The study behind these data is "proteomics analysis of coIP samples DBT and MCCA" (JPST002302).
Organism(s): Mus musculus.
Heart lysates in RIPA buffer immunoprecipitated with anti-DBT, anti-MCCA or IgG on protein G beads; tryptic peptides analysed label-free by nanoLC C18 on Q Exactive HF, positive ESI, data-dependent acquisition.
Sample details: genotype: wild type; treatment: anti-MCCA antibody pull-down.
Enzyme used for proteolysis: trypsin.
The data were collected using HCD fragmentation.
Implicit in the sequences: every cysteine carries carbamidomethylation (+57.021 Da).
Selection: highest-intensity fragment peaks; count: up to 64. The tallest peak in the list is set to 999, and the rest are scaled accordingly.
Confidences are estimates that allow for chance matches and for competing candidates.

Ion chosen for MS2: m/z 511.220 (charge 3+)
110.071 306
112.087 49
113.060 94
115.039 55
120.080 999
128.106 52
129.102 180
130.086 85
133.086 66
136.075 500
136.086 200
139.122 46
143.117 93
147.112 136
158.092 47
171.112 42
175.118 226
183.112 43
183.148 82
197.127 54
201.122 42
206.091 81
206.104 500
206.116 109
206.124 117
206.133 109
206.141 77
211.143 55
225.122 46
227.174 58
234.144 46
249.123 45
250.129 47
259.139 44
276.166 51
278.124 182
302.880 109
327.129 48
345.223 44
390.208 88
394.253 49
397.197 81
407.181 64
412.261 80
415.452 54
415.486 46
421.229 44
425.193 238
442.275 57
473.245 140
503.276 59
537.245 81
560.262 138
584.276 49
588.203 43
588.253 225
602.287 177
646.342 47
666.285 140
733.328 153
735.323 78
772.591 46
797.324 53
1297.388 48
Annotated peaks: y1 at 175.118 | y2 at 276.166 | y3 at 390.208 | y4 at 537.245 | y5 at 666.285 | y6 at 797.324 | b2 at 278.124 | b3 at 425.193 | b4 at 588.253 | b5 at 735.323 | y1-NH3 at 158.092 | y2-NH3 at 259.139 | y4-CH4SO at 473.245 | y5-CH4SO at 602.287 | y6-CH4SO at 733.328 | b3-H2O at 407.181 | a1 at 136.086 | a2 at 250.129 | a3 at 397.197 | a4 at 560.262 | imm H at 110.071 | imm R-NH3 at 112.087 | imm F at 120.080 | imm Y at 136.075
Peptide: [Delta:H(2)C(2)]-HNFYFMEM[Oxidation]NTR, 85% / another sequence or form, 15%
Modifications: an acetaldehyde adduct on the N-terminus and oxidation on M8
Calculated mass: 1530.6384 Da
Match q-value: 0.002
From protein: Methylcrotonoyl-CoA carboxylase subunit alpha, mitochondrial (Mccc1, Q99MR8)
Position in protein: 325-335
Precursor neutral mass: 1530.638 Da